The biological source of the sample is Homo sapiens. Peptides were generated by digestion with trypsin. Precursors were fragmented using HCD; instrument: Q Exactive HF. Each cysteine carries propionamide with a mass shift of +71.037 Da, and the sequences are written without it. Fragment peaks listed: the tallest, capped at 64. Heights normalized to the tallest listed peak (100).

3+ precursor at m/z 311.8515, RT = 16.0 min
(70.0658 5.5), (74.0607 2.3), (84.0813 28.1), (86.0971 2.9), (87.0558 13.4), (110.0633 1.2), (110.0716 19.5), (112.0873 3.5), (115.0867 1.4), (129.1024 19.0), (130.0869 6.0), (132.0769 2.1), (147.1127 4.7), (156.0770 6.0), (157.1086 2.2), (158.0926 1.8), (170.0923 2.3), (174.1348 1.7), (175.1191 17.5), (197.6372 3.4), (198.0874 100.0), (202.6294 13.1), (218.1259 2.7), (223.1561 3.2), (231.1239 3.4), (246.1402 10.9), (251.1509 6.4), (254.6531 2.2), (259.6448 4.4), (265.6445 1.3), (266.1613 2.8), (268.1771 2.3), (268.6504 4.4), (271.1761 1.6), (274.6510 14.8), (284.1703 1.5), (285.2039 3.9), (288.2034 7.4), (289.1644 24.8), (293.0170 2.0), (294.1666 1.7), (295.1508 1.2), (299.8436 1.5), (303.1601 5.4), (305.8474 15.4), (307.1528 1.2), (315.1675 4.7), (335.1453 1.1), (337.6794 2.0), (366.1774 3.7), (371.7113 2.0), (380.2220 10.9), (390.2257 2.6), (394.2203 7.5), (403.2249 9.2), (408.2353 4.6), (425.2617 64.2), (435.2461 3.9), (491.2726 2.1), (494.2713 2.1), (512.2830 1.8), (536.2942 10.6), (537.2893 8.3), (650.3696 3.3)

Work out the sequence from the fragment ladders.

The precursor is at m/z 311.8515, its charge is 3+, and its neutral mass is 932.533 Da.

y series (read from the C-terminus; start 19.018, water plus a proton):
y1 147.1127: +128.0949 = K
y2 284.1703: +137.0576 = H
y4 512.2830: +228.1127 = possibly D + L/I, or E + V, or M + P (order not shown)
Step from the last y ion to MH+: 421.26 = a gap that this step does not resolve

b series, read from the N-terminus, starting from a proton (1.007):
b2 285.2039: +284.1966 = possibly K + R (order not shown)
b4 537.2893: +252.0854 = possibly D + H (order not shown)
b5 650.3696: +113.0803 = L/I
What is left from the last b ion to MH+ less water: 265.16 = possibly H + K (order not shown)

Across the two ladders, b 285.2039 to the complement of y 512.2830: 137.06 = H
Across the two ladders, b 537.2893 to the complement of y 512.2830: 115.03 = D

What the steps support is [284.1966]HDLHK; they leave the rest open. Each L may be isoleucine.

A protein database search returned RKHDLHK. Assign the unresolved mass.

- RK: calculated 284.196, observed 284.1966
Whole peptide: calculated 932.530 Da, measured 932.533.

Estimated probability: 0.99
Fragment assignments: 74.0607: y1++ | 84.0813: Imm-K-NH3 | 86.0971: Imm-L/I | 110.0716: Imm-H | 112.0873: Imm-R-NH3 | 129.1024: y1-H2O | 130.0869: y1-NH3 | 147.1127: y1 | 202.6294: b3-H2O++ | 266.1613: y2-H2O | 268.1771: b2-NH3 | 284.1703: y2 | 285.2039: b2 | 305.8474: parent-H2O+++ | 394.2203: b6++ | 494.2713: y4-H2O | 512.2830: y4 | 537.2893: b4 | 650.3696: b5